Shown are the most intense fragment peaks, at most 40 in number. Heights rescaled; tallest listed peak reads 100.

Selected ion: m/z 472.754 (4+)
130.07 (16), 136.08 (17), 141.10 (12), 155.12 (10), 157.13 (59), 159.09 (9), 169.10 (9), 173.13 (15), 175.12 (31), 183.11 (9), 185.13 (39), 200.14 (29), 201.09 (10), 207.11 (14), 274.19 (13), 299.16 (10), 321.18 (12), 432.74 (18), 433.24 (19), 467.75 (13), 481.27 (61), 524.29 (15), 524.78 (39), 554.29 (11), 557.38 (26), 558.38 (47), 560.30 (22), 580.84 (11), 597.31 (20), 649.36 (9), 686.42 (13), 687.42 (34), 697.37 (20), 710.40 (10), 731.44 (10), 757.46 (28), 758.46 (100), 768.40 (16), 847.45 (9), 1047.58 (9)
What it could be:
#1 NIAYEHILSHLH[Carbamidomethyl]EVR (confidence 60%)
#2 NIAYEHILSHLHE[Carbamidomethyl]VR (confidence 15%)
#3 other (confidence 25%)
Peak labels (top candidate): 175.12 y1, 200.14 a2, 597.31 y4, 433.24 y10 3+, 136.08 Imm-Y, 524.29 y8 2+, 467.75 y7 2+, 274.19 y2, 580.84 y9 2+, 554.29 y13 3+, 710.40 y5, 299.16 y4 2+, 649.36 y10 2+, 847.45 y6, 1047.58 y8

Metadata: The sample was obtained from Homo sapiens. Enzymatic digestion was performed using trypsin. Mass spectrometer Q Exactive, fragmentation HCD.